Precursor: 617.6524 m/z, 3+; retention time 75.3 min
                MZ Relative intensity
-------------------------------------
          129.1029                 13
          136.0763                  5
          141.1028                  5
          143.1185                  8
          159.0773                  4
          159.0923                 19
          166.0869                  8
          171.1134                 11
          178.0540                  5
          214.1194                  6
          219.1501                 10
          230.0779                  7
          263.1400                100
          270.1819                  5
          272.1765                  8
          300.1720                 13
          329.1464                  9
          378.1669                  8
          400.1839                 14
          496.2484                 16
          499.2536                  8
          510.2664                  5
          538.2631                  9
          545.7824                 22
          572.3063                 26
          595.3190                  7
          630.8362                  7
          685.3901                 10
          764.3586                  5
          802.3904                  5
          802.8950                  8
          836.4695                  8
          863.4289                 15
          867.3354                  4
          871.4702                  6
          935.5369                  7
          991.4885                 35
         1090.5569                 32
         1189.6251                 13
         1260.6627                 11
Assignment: ASLEHPEVQVVAVNDPF [very strong, 99%]
PTMs: none; Calculated monoisotopic mass: 1849.9210 Da; Error: +7.7 ppm; Share of listed intensity explained: 69%; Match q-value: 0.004; Precursor neutral mass: 1849.935 Da; Cleavage: one end was not made by the enzyme
Fragment assignments:
m/z 143.1185: VA-CO internal
m/z 159.0773: b2
m/z 166.0869: y1
m/z 171.1134: VA internal
m/z 214.1194: VN internal
m/z 230.0779: ND internal
m/z 263.1400: y2
m/z 270.1819: VVA internal
m/z 329.1464: VND internal
m/z 378.1669: y3
m/z 400.1839: AVND internal
m/z 496.2484: b9^2
m/z 510.2664: a5
m/z 538.2631: b5
m/z 545.7824: b10^2
m/z 595.3190: b11^2
m/z 630.8362: b12^2
m/z 764.3586: b7
m/z 863.4289: b8
m/z 991.4885: b9
m/z 1090.5569: b10
m/z 1189.6251: b11
m/z 1260.6627: b12

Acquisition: The digestion used trypsin. Fragmentation: HCD; instrument: Q Exactive.